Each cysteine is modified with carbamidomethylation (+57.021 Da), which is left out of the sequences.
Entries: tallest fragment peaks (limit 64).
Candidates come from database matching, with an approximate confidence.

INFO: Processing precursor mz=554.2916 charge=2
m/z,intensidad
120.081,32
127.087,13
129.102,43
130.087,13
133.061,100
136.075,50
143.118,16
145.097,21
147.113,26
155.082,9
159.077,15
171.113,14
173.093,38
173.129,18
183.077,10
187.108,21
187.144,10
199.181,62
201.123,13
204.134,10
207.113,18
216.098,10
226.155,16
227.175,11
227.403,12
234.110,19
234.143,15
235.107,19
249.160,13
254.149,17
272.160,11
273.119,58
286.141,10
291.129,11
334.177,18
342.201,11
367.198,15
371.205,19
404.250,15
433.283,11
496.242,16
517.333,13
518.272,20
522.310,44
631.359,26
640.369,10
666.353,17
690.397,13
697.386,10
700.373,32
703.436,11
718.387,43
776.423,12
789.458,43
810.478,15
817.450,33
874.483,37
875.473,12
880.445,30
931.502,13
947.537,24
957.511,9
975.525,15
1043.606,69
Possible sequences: {"RVDFISVGTN": "99%"}
Calculated mass: 1106.5720 Da
Mass error: -3.0 ppm
Share of listed intensity explained: 38%
Bonds covered: 7 of 9
From protein: Phosphoenolpyruvate-dependent phosphotransferase system (ptsP, P37177)
Peak annotations: y1 = 133.06; y2 = 234.11; y3 = 291.13; b3 = 371.21; b4 = 518.27; b5 = 631.36; b6 = 718.39; b7 = 817.45; b8 = 874.48; b9 = 975.53; y2-H2O = 216.10; y3-H2O = 273.12; b6-H2O = 700.37; b9-H2O = 957.51; a6 = 690.40; a7 = 789.46; a9 = 947.54; imm. F = 120.08

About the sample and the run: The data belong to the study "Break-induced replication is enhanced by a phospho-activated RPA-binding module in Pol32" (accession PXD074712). Organisms in this study: Escherichia coli and Saccharomyces cerevisiae. Sample details: material: recombinant Trx-Pol32 RBM (aa 248-264) fusion protein expressed in E. coli; treatment: in vitro kinase reaction with TAP-tagged Cdc5. Digested with trypsin. MS instrument: Orbitrap Exploris 480 | fragmentation: HCD.